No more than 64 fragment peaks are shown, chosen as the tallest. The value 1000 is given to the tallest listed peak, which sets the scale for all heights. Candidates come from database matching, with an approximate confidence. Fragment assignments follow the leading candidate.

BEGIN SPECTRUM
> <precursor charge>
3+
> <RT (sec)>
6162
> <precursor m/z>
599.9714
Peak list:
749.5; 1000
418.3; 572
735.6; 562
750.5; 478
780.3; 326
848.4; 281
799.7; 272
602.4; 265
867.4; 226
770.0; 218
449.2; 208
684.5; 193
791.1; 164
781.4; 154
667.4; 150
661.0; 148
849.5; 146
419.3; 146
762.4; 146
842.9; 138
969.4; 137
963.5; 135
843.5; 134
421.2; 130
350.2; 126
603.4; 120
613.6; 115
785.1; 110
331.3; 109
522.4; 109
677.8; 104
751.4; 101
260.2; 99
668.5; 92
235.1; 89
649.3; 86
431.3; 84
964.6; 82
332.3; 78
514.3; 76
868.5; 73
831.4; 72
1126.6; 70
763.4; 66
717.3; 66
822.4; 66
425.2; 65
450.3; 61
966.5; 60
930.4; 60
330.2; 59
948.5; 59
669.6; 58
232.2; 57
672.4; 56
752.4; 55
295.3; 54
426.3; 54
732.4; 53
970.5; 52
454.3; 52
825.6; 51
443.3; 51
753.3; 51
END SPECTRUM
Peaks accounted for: y2 +LK (260.2), y6 (684.5), y7 +F (831.4), y8 +V (930.4), y10 +PV (1126.6), y11++ +V (613.6), y12++ +E (677.8), y13++ +D (735.6), y14++ +Q (799.7), y15++ +S (842.9), b6 (672.4), b14++ (770.0), y6-NH3 (667.4)
Suggested sequence: LSQDEVPVVFHDGDLK
Assignment confidence: very strong
Chemical formula: C80H124N20O27; Calculated monoisotopic mass: 1796.8945 Da; Precursor mass error: -1.2 ppm; Share of listed intensity explained: 23%; Protein: GP-PDE domain-containing protein (Bd2198, Q6ML24); Taxon: Bdellovibrio bacteriovorus; Observed mass: 1796.892 Da; Order not fixed by the main ion series: P7-V8, H11-D14, L15-K16

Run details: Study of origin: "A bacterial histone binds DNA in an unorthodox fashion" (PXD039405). Experimental condition: organism: Bdellovibrio bacteriovorus; material: cells; extract: sucrose gradient top fraction (soluble cytosolic proteins); method: LTQ Orbitrap Velos, CID, 120 min stepped gradient. The protein sample was treated with trypsin for digestion. For these spectra the fragmentation method was CID. Low-resolution MS/MS; allow 0.5 m/z on fragment masses.